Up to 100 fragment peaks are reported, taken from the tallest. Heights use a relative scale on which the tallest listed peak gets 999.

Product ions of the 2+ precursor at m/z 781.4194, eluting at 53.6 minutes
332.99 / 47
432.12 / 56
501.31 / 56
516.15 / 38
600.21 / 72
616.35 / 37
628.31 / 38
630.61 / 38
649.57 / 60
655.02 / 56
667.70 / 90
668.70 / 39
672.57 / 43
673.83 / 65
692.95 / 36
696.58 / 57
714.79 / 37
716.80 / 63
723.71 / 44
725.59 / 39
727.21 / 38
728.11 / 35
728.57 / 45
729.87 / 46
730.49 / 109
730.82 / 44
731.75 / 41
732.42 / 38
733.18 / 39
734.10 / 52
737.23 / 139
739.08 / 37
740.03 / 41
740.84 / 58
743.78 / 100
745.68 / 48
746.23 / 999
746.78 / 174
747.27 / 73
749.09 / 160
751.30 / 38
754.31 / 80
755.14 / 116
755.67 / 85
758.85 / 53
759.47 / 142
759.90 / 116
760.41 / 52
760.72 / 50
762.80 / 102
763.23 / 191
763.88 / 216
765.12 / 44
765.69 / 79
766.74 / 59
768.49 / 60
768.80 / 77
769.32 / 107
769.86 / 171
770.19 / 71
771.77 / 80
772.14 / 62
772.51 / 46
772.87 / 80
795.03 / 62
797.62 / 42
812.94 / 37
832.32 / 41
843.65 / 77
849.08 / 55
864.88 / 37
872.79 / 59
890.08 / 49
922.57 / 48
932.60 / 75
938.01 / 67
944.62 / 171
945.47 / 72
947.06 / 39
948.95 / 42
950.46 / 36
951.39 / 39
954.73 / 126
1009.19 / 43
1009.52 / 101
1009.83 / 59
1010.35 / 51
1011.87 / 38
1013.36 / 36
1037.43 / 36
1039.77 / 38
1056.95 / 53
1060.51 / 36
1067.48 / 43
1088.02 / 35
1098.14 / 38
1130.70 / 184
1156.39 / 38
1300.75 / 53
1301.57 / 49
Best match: TC[Carbamidomethyl]AVSVTLNNIIEK
Confidence in the match: fairly confident, 90%
PTMs: carbamidomethylation on C2
Mass error: +3.9 ppm
Intensity explained: 12%
Precursor neutral mass: 1560.824 Da
Order not fixed by the main ion series: T1-C2, A3-V4, S5-V6, I11-K14
Assignments: 432.12 b4; 501.31 b5-H2O; 616.35 y5; 730.49 y6; 843.65 y7; 944.62 y8; 945.47 y8 M+1; 1060.51 b10; 1130.70 y10; 1300.75 y12; 1301.57 y12 M+1

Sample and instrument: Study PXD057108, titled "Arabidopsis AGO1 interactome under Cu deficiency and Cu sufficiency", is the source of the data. The sample is from Arabidopsis thaliana. Sample details: strain: Col-0; material: seedlings; time: 12 days growth; extract: Strep-Tactin affinity purification of TST-AGO1 complexes. Peptides were produced with trypsin as the protease. The instrument was Orbitrap Fusion, and the fragmentation method was CID. The fragment scans are low resolution (about ±0.5 m/z).